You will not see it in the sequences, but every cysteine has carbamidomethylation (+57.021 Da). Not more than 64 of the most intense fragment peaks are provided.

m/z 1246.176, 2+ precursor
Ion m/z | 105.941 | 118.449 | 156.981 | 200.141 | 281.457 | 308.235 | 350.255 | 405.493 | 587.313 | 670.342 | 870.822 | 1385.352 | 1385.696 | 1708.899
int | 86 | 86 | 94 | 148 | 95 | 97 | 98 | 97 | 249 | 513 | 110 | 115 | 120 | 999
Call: NIVDDLIPLLNETNQVISPEVR
Est. probability: 60%
Measured neutral mass: 2490.337 Da
Fragment ions:
* 200.14 = a2
* 587.31 = y5
* 670.34 = b6
* 1385.70 = y12
* 1708.90 = y15

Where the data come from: The specimen is from Trypanosoma brucei. Sample conditions: material: cells; time: bloodstream form. The proteins underwent trypsin digestion. Instrument | Q Exactive. Multiply charged fragments may be listed at their singly charged m/z, since the data were charge-deconvoluted.